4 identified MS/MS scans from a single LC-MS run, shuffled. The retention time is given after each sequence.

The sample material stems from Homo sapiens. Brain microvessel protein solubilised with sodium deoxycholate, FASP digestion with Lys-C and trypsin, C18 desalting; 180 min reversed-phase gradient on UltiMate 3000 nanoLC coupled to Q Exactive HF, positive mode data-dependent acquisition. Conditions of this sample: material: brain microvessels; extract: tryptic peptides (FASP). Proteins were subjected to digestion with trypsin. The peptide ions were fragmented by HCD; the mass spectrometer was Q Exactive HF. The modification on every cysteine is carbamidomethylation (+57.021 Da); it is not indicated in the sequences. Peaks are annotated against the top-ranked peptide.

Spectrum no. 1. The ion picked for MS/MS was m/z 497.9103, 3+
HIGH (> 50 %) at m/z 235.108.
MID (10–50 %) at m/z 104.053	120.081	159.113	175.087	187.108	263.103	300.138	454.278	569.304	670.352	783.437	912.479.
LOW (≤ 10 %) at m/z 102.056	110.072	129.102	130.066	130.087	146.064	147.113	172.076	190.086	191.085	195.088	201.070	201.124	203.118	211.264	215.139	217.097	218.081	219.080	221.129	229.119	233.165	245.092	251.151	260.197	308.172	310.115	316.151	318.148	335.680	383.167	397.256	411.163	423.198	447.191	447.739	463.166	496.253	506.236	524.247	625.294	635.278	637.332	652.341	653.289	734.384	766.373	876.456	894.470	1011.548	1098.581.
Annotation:
mz,ion
235.108,a2
120.081,imm. F
159.113,int. SV-CO
670.352,y6
263.103,b2
454.278,y4
912.479,y8
104.053,imm. M
783.437,y7
187.108,int. SV
300.138,int. MSV-H2O
569.304,y5
219.080,int. MS
191.085,int. MS-CO
229.119,int. VE
201.070,int. MS-H2O
411.163,int. TDGH
201.124,int. VE-CO
110.072,imm. H
894.470,y8-H2O
310.115,int. DGH
316.151,int. SVE
195.088,int. GH
147.113,y1
102.056,imm. E
1011.548,y9
215.139,int. LT
463.166,b4-H2O
260.197,y2
1098.581,y10
245.092,b2-H2O
397.256,y3
129.102,y1-H2O
251.151,int. HI
130.087,y1-NH3
423.198,int. DGHI
447.739,y8-H2O++
308.172,int. GHI
652.341,y6-H2O
318.148,int. MSV
335.680,y6++
447.191,int. MSVE
Hits:
1. DFMSVELTDGHIK - firm, 99%
Recorded at 100.0 min

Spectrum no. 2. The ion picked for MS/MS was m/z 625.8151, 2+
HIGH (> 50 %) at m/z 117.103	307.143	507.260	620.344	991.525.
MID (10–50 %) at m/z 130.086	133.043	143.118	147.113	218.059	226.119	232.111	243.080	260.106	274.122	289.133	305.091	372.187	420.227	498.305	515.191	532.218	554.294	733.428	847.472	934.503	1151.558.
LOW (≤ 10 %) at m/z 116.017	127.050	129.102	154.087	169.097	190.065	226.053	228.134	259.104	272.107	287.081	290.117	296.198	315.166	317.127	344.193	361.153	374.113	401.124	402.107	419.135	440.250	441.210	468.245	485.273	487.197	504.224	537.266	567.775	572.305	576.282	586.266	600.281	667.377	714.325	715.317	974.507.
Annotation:
mz,ion
307.143,y2
507.260,y4
991.525,y9
620.344,y5
260.106,b2
133.043,imm. C(cam)
232.111,a2
420.227,y3
147.113,y1
733.428,y6
218.059,int. CG
305.091,int. CGS
372.187,int. GSNL
934.503,y8
847.472,y7
1151.558,y10
289.133,a3
130.086,y1-NH3
274.122,int. IC
129.102,y1-H2O
317.127,b3
290.117,y2-NH3
361.153,int. SIC
419.135,int. CGSN
259.104,int. GSN
228.134,int. NL
287.081,int. CGS-H2O
315.166,int. SNL
190.065,int. CG-CO
974.507,y9-NH3
576.282,y10++
Hits:
1. VCGSNLLSICK - firm, 99%
Recorded at 59.9 min

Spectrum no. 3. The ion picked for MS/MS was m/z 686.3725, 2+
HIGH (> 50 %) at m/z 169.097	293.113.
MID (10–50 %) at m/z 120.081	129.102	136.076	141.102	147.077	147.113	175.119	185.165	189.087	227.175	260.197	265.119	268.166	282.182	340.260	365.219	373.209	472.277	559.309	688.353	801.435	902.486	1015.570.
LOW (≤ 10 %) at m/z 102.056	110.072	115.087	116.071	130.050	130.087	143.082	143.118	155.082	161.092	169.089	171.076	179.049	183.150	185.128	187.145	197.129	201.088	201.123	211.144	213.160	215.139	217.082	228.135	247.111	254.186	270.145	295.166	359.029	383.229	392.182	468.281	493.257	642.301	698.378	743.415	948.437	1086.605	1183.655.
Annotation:
mz,ion
902.486,y8
472.277,y4
1015.570,y9
260.197,y2
282.182,int. PAI
129.102,y1-H2O
147.113,y1
801.435,y7
559.309,y5
688.353,y6
189.087,b2
130.087,y1-NH3
1183.655,y11
102.056,imm. E
383.229,int. TPAI
161.092,a2
1086.605,y10
270.145,int. TPA
171.076,b2-H2O
Hits:
1. STPAITLESPDIK - firm, 99%
Recorded at 76.9 min

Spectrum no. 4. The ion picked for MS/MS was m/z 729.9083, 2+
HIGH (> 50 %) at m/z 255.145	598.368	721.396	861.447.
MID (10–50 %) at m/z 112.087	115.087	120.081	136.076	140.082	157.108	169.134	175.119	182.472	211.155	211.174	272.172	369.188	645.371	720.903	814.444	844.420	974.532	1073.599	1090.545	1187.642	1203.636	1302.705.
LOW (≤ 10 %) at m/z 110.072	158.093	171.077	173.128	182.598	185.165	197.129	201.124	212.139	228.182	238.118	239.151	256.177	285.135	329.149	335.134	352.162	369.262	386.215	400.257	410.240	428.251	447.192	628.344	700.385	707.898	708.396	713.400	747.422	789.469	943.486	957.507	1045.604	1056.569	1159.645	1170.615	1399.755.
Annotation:
mz,ion
721.396,precursor-NH3++
598.368,y5
861.447,b7
255.145,y2-NH3
1187.642,b10
272.172,y2
175.119,y1
369.188,y3-NH3
814.444,y7
1203.636,y10
974.532,b8
1302.705,y11
157.108,y1-H2O
1073.599,b9
112.087,imm. R-NH3
645.371,b5
844.420,b7-NH3
1090.545,y9
120.081,imm. F
720.903,precursor-H2O++
1045.604,a9
239.151,b2-NH3
1170.615,b10-NH3
943.486,y8
369.262,b3
386.215,y3
158.093,y1-NH3
228.182,a2
256.177,b2
957.507,b8-NH3
1056.569,b9-NH3
1159.645,a10
713.400,y6
628.344,b5-NH3
Hits:
1. RVLFETDLVNPR - firm, 99%
Recorded at 76.9 min